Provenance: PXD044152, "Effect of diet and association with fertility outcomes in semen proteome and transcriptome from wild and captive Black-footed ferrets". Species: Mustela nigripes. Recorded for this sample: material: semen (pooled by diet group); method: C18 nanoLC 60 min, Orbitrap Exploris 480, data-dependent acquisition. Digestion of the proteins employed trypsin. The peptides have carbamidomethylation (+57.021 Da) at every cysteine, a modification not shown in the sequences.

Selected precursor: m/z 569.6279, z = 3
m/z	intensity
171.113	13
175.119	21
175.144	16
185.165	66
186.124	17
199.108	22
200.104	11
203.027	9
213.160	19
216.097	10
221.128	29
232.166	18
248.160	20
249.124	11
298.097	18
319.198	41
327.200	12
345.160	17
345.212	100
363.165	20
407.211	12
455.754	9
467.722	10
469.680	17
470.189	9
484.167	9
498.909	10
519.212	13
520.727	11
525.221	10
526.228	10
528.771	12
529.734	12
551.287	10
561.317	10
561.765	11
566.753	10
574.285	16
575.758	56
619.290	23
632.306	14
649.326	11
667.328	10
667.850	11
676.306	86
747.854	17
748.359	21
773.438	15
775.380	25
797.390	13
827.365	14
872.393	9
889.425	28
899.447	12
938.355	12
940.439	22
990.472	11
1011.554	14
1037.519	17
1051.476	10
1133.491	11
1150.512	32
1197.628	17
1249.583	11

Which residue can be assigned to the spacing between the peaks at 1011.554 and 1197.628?
The peaks are 186.074 apart, matching tryptophan (W) with residue mass 186.079.

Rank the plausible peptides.
IVCHWTHSEIVPTK
Confidence in the match: 0.99

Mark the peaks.
185.165 [a2], 213.160 [b2], 248.160 [y2], 327.200 [y3-H2O], 345.212 [y3], 455.754 [y8++], 467.722 [b7++], 498.909 [y12+++], 566.753 [b9-H2O++], 575.758 [b9++], 632.306 [b10++], 667.850 [y11++], 747.854 [y12++], 748.359 [y12++ M+1], 773.438 [y7], 797.390 [b6], 1011.554 [y9], 1150.512 [b9], 1197.628 [y10]